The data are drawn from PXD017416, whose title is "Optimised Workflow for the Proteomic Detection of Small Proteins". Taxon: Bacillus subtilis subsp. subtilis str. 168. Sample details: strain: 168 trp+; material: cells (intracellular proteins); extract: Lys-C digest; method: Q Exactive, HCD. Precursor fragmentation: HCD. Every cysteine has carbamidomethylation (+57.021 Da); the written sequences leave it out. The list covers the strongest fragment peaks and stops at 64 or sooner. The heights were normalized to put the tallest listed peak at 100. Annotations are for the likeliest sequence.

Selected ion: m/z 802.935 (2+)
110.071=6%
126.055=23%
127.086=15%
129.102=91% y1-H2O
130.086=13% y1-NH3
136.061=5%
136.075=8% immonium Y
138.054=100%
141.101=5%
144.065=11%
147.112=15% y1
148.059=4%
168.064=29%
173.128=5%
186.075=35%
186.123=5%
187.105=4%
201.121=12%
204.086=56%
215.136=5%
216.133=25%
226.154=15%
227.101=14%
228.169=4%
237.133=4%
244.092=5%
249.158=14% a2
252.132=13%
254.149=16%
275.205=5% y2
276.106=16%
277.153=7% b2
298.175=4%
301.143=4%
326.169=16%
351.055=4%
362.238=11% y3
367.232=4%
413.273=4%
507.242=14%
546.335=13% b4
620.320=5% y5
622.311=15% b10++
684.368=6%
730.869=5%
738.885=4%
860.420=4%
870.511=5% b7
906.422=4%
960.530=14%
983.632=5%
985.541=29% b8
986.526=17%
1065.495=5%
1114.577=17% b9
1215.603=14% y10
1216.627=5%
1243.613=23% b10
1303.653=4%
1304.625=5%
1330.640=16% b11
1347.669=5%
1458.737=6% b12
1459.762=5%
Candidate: YIIRPNIDEESKK
Match confidence: 99%
Runners-up: none found
Mods: none
Formula: C71H117N19O23
Calculated monoisotopic mass: 1603.8570 Da
Explained intensity: 35%
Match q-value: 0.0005
Stretches of unproven order: Y1-I2, P5-I7